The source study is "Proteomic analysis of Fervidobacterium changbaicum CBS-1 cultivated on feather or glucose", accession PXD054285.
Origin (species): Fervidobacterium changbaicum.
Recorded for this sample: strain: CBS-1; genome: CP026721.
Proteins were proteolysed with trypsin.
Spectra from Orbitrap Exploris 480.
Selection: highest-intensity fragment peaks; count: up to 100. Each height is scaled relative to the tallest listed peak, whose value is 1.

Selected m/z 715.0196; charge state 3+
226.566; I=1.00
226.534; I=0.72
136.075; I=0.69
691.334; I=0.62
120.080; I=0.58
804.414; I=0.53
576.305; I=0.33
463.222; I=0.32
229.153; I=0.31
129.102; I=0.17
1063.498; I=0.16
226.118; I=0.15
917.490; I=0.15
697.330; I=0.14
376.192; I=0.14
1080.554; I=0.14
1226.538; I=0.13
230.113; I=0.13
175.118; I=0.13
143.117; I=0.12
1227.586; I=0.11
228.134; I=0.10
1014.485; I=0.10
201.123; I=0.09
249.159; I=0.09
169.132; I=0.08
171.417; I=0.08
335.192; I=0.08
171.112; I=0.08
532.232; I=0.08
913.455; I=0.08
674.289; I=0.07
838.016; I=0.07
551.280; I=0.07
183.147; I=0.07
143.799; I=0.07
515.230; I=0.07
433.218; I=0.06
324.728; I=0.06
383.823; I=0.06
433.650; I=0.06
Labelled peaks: 175.118 (y_1 +R); 376.192 (y_3 +SN); 463.222 (y_4 +S); 576.305 (y_5 +I); 691.334 (y_6 +D); 804.414 (y_7 +L); 917.490 (y_8 +I); 1080.554 (y_9 +Y); 1226.538 (b_10); 143.117 (internal-GI-CO); 171.112 (internal-GI); 201.123 (internal-IS); 226.118 (internal-PQ); 228.134 (internal-IN); 120.080 (immonium F); 136.075 (immonium Y)
Top candidate: YGINENPQFYILDISSNR (90%)
Formula: C96H143N25O31
Calculated monoisotopic mass: 2142.0382 Da
Precursor error: -0.6 ppm
Share of listed intensity explained: 52%
Protein: S9 family peptidase (CBS1_05300, A0ABX5QRZ7)
Protein's organism: Fervidobacterium changbaicum
Neutral mass: 2142.037 Da
Residues whose order the peaks leave open: Y1-F9, S16-N17